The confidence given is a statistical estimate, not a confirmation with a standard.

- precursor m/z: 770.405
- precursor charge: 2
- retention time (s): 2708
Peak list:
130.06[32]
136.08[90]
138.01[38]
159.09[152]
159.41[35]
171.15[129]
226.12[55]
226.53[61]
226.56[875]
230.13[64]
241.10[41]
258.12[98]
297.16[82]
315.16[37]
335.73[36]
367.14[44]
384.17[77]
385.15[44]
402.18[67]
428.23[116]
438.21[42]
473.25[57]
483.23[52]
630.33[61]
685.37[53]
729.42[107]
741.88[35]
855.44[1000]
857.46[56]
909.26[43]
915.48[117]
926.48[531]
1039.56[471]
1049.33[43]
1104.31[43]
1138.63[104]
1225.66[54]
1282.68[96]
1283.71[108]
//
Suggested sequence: WAGSVIAPQGAAAGGAR 90%
Modified residues: none | Chemical formula: C67H106N22O20 | Monoisotopic mass: 1538.7954 Da | Intensity explained: 60% | Bond coverage: 7 of 16 | Neutral mass: 1538.795 Da | Stretches of unproven order: W1-A2, P8-Q9, G10-R17
Peak assignments:
159.09: imm(W)
226.12: int PQ
230.13: a2
258.12: b2
297.16: int APQ
384.17: b4-H2O
402.18: b4
428.23: y10++
483.23: b5-H2O
630.33: y8
685.37: b7
855.44: y10
926.48: y11
1039.56: y12
1138.63: y13
1225.66: y14
1282.68: y15

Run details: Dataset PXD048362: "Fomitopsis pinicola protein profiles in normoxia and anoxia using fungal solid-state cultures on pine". The sample comes from Fomitopsis pinicola. The proteins underwent trypsin digestion. These spectra were measured on Orbitrap Exploris 480.